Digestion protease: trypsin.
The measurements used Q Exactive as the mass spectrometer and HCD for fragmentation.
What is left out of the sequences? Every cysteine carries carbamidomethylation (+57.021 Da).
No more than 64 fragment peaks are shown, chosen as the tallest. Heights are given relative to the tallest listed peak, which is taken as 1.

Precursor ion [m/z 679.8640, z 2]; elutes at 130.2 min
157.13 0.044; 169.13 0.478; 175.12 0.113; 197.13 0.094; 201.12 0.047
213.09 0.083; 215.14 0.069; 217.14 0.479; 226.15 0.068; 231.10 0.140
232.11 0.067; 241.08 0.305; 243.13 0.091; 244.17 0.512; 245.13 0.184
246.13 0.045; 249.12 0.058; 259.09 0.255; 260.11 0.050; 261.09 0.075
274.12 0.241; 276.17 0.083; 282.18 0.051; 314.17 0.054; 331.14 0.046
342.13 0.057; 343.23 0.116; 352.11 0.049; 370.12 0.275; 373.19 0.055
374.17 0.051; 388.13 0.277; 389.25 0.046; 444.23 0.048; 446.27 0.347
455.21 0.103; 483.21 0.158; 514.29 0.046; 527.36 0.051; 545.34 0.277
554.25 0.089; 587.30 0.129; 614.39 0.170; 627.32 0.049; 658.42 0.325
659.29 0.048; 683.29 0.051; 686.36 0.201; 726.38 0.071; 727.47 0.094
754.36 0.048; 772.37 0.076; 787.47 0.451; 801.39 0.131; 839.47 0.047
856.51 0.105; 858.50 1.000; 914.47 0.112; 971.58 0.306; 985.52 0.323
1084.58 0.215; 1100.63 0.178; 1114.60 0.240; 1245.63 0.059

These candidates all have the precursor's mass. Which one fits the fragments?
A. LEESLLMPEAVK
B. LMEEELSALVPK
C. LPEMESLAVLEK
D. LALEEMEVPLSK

Selected: B, LMEEELSALVPK.

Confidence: confident, 99%
Peaks accounted for:
ion	m/z
a2	217.14
y2-H2O	226.15
y2	244.17
b2	245.13
y3	343.23
internal EEE-H2O	370.12
b3	374.17
internal EEE	388.13
y5	527.36
y6	614.39
y7	727.47
y8	856.51
y10	1114.60
y11	1245.63